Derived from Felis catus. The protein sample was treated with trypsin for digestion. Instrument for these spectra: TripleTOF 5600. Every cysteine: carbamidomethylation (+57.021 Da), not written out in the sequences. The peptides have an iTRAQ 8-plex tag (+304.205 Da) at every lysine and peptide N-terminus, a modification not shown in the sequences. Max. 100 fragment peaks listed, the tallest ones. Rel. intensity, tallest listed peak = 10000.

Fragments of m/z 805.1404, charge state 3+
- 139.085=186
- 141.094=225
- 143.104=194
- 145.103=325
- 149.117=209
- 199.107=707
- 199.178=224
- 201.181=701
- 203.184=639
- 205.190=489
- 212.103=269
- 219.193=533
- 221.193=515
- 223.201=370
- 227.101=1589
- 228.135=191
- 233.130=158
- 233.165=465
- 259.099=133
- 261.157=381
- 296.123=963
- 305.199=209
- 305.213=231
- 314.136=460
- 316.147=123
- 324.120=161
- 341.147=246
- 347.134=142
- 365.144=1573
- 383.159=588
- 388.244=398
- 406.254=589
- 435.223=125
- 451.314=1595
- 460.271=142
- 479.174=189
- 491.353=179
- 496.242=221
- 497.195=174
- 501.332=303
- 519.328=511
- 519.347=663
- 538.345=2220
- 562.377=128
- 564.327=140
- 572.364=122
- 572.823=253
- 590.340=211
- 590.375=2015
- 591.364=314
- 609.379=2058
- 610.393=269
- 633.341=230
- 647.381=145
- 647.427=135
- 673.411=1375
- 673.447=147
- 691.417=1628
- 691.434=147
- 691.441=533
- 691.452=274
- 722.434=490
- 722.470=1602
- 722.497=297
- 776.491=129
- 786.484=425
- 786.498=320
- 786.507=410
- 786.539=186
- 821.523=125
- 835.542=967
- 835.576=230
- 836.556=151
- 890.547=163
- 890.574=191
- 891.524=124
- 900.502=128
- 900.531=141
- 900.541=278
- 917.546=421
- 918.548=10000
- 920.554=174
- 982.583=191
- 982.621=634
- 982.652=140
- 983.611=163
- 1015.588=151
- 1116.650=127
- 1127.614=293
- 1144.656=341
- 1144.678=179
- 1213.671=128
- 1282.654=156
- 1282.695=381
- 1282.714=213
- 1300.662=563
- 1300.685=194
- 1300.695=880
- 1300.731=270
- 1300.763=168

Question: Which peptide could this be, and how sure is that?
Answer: {"TLATLNPESSLFIIASK": "high, 99%"}

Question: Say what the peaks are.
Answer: 451.314 y1, 538.345 y2, 609.379 y3, 305.199 y3(2+), 722.470 y4, 835.542 y5, 982.621 y6, 406.254 b1, 519.347 b2, 590.375 b3, 691.434 b4, 918.548 b6, 1015.588 b7, 1144.656 b8, 591.364 y3-H2O, 501.332 b2-H2O, 572.364 b3-H2O, 673.411 b4-H2O, 786.507 b5-H2O, 900.541 b6-H2O, 1127.614 b8-NH3, 1213.671 b9-H2O, 1300.695 b10-H2O, 491.353 a2, 562.377 a3, 1116.650 a8, 199.107 int. PE-CO, 212.103 int. NP, 227.101 int. PE, 261.157 int. LF, 435.223 int. SSLF